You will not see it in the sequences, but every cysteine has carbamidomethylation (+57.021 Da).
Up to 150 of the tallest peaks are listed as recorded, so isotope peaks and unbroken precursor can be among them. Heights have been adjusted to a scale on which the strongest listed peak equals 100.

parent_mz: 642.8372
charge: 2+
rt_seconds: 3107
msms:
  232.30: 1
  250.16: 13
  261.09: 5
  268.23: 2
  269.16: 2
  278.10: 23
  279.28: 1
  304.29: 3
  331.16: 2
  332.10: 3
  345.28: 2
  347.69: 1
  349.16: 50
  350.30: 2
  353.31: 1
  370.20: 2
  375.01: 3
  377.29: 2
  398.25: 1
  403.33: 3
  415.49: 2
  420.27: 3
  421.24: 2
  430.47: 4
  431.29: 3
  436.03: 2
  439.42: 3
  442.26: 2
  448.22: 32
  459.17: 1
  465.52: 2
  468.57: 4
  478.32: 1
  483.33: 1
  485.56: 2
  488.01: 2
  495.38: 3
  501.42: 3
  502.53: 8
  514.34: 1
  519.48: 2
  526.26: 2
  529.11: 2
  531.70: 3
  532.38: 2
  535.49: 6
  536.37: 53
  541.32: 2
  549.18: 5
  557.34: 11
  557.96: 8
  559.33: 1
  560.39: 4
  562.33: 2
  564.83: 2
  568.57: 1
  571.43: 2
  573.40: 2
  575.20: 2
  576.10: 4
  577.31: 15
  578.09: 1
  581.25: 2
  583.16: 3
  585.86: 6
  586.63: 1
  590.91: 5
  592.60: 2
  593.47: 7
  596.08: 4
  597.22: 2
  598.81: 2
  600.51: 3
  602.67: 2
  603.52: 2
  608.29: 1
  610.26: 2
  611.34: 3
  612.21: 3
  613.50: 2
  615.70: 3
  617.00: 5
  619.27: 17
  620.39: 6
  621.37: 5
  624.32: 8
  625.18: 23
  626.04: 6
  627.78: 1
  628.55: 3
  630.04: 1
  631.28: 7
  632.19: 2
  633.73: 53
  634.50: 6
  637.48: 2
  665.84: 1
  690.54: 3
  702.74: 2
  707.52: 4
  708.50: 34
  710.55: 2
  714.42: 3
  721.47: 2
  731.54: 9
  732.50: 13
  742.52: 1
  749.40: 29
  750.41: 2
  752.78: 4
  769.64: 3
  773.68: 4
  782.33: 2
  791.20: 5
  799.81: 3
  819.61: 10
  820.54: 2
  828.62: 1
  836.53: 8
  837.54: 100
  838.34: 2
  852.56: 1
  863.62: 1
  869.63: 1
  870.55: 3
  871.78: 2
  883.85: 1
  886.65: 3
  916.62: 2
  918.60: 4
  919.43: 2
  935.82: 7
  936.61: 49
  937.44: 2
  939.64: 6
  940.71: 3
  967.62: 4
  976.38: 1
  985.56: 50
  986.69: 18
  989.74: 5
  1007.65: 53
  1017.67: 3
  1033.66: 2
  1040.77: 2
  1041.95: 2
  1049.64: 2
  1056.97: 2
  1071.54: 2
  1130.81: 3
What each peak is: y(4) = 439.42, y(5) +P = 536.37, y(6) +T = 637.48, y(7) +A = 708.50, y(8) +E = 837.54, y(9) +V = 936.61, y(10) +A = 1007.65, b(2) +NY = 278.10, b(3) +A = 349.16, b(4) +V = 448.22, b(5) +E = 577.31, b(7) +AT = 749.40, y(7)-H2O = 690.54, y(9)-H2O = 918.60, b(2)-NH3 = 261.09, b(3)-NH3 = 332.10, b(6)-NH3 = 631.28, b(7)-NH3 = 732.50, a(2) = 250.16, a(4) = 420.27, parent-H2O++ = 633.73, b(3) M+1 = 350.30, b(6)-NH3 M+1 = 632.19, b(7) M+1 = 750.41, y(9)-H2O M+1 = 919.43, y(9) M+1 = 937.44
Likeliest peptide: NYAVEATPGNLK[Label:13C(6)15N(2)]
Chance of being right: 99%
Chemical formula: C50[13C]6H89N13[15N]2O19; Share of listed intensity explained: 54%; Cleavages seen: 7 of 11; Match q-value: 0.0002; Source protein: Large ribosomal subunit protein bL9 (rplI, A6QD54); Residues: 34-45; Organism: Staphylococcus aureus; Measured neutral mass: 1283.660 Da; Order not shown by the fragments: N1-Y2, G9-K12

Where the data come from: Taxon: Staphylococcus aureus subsp. aureus str. Newman. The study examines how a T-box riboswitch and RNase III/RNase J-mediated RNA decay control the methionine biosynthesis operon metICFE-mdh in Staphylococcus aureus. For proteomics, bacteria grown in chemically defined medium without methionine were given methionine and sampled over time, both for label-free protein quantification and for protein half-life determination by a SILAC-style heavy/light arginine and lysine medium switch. Proteins were subjected to digestion with trypsin. Fragmentation was carried out by CID. Fragments were measured at unit resolution, so match them within 0.5 m/z.